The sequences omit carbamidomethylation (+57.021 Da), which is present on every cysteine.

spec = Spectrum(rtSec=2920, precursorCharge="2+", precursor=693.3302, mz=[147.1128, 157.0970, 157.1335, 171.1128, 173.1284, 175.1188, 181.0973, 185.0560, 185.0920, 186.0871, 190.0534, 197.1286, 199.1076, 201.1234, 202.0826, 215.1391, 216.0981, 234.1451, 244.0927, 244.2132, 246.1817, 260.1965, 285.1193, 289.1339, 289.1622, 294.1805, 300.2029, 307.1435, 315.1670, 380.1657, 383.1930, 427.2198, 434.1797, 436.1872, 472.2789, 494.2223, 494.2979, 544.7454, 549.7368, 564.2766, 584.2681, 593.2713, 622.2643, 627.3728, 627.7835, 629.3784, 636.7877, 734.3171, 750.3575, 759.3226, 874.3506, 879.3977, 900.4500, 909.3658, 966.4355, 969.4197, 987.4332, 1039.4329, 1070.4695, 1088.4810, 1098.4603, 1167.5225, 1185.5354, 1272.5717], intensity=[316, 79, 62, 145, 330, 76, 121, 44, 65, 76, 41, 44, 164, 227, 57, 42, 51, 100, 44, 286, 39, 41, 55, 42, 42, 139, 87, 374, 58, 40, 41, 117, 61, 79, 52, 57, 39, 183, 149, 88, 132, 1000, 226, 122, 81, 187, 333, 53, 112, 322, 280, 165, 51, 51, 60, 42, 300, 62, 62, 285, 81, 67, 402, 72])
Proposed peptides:
  ISPTLDHWECK, probability 99%
Elemental formula: C61H92N16O19S | Theoretical neutral mass: 1384.6445 Da | Precursor error: +0.9 ppm | Matched intensity: 72% | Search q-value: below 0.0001 | Protein: Glycosyltransferase, putative (EHI_085980, C4M353) | Measured neutral mass: 1384.646 Da
Labelled peaks: {"147.1128": "y1", "157.0970": "internal SP-CO", "171.1128": "internal PT-CO", "173.1284": "a2", "181.0973": "internal PT-H2O", "185.0920": "internal SP", "197.1286": "internal TL-H2O", "199.1076": "internal PT", "201.1234": "b2", "215.1391": "internal TL", "289.1339": "y2-H2O", "307.1435": "y2", "380.1657": "y5(2+)", "427.2198": "internal PTLD", "436.1872": "y3", "494.2223": "y7(2+)", "494.2979": "b5-H2O", "544.7454": "y8(2+)", "564.2766": "internal PTLDH", "584.2681": "y9-H2O(2+)", "593.2713": "y9(2+)", "622.2643": "y4", "627.7835": "y10-H2O(2+)", "636.7877": "y10(2+)", "750.3575": "internal PTLDHW", "759.3226": "y5", "874.3506": "y6", "969.4197": "y7-H2O", "987.4332": "y7", "1070.4695": "y8-H2O", "1088.4810": "y8", "1167.5225": "y9-H2O", "1185.5354": "y9", "1272.5717": "y10"}

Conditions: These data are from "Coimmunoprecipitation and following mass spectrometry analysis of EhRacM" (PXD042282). Taxonomy: Entamoeba histolytica HM-1:IMSS. Conditions of this sample: strain: HM-1:IMSS; material: trophozoites; genotype: HA-EhRacM overexpression; treatment: DSP crosslinking; medium: BIS medium; extract: anti-HA co-immunoprecipitation eluate. The proteins underwent trypsin digestion. Spectrometer: Orbitrap Fusion Lumos.